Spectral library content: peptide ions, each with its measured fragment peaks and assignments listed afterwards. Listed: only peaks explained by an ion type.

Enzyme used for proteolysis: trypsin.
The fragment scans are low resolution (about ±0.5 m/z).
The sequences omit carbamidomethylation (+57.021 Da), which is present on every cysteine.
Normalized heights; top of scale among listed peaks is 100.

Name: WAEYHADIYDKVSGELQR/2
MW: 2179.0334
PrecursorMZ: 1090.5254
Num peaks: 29
416.43 14 y3
602.46 14 y5
687.40 31 b5
689.32 57 y6
690.41 13 y6 13C
747.71 9 y13 2+
758.43 34 b6
788.41 31 y7
816.20 61 y14 2+
873.37 38 b7
874.52 15 b7 13C
888.54 11 y15-H2O 2+
897.66 95 y15 2+
916.58 100 y8
917.64 28 y8 13C
952.99 15 y16-H2O 2+
962.37 48 y16 2+
986.53 31 b8
1031.50 44 y9
1149.65 25 b9
1194.63 59 y10
1307.90 67 y11
1308.93 37 y11 13C
1422.73 67 y12
1423.70 38 y12 13C
1493.79 79 y13
1494.76 39 y13 13C
1630.82 29 y14
1631.91 16 y14 13C
Probability: 99%

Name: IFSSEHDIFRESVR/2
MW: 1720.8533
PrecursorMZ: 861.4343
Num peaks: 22
361.19 8 y3
453.74 9 y7 2+
472.35 6 y4-H2O
490.40 16 y4
511.43 8 y8 2+
579.94 100 y9 2+
629.32 6 y5-NH3
673.26 8 a6
688.13 8 y11 2+
701.43 22 b6
731.35 16 y12 2+
816.42 65 b7
852.50 90 parent-H2O 2+
906.55 76 y7
907.52 32 y7 13C
929.44 9 b8
1021.66 8 y8
1232.80 10 b10
1361.63 17 b11
1362.74 17 b11 13C
1547.68 11 b13
1548.80 12 b13 13C
Probability: 99%

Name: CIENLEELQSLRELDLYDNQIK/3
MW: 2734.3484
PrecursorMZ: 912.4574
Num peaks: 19
403.27 7 b3
613.41 7 b5-NH3
617.53 11 y5
630.21 9 b5
704.17 13 y11 2+
780.55 18 y6
804.07 28 y13 2+
808.27 14 b13 2+
868.30 19 y14 2+
893.49 28 y7
969.89 38 b16-H2O 2+ or b16-NH3 2+
978.41 15 b16 2+
989.02 16 y16 2+
1008.65 14 y8
1053.90 73 y17 2+
1104.46 28 y9-NH3
1110.07 23 y18 2+
1167.37 48 y19 2+
1231.97 100 y20 2+
Probability: 99%